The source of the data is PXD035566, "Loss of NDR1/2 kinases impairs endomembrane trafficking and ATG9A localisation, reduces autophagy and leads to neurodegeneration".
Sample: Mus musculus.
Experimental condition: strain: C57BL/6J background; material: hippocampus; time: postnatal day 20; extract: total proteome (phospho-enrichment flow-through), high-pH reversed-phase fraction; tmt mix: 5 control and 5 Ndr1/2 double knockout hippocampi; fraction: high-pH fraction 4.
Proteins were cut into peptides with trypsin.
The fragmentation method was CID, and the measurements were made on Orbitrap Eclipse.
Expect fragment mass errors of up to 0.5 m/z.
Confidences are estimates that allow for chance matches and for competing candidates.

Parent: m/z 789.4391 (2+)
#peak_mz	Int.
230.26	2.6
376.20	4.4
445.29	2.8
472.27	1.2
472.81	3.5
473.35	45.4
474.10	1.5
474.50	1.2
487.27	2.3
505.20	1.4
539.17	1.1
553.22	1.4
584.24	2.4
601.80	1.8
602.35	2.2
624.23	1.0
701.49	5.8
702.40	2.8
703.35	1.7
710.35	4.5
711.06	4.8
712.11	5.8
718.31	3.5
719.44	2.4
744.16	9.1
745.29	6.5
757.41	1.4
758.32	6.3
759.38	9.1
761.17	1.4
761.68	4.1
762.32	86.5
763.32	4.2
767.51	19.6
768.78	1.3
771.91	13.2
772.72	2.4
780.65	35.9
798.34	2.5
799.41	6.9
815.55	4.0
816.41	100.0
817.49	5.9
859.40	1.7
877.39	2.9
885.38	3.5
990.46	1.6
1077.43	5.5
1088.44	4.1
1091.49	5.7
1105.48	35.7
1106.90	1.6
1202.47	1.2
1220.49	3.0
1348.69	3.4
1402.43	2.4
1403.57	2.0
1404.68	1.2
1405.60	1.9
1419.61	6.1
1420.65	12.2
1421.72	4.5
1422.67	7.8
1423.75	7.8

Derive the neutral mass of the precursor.
With 1.00728 as the proton mass, (m/z − 1.00728) × 2 = 1576.864 Da.

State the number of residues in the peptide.
Number of residues: 9.

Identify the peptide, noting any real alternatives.
(tmt)-TRTLDC(cam)EPK(tmt)
Confidence: confident

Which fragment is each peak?
376.20 y1; 473.35 y2; 487.27 b2; 584.24 y3-18; 602.35 y3; 701.49 b4; 702.40 b4 13C; 762.32 y4; 763.32 y4 13C; 780.65 precursor-18(2+); 798.34 b5-18; 799.41 b5-17; 816.41 b5; 817.49 b5 13C; 859.40 y5-18; 877.39 y5; 1077.43 a7; 1088.44 b7-17; 1091.49 y7; 1105.48 b7

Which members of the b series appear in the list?
b2, b4, b5 and b7.

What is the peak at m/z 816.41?
m/z 816.41 represents b5, namely the first 5 residues (TRTLD), charge 1+.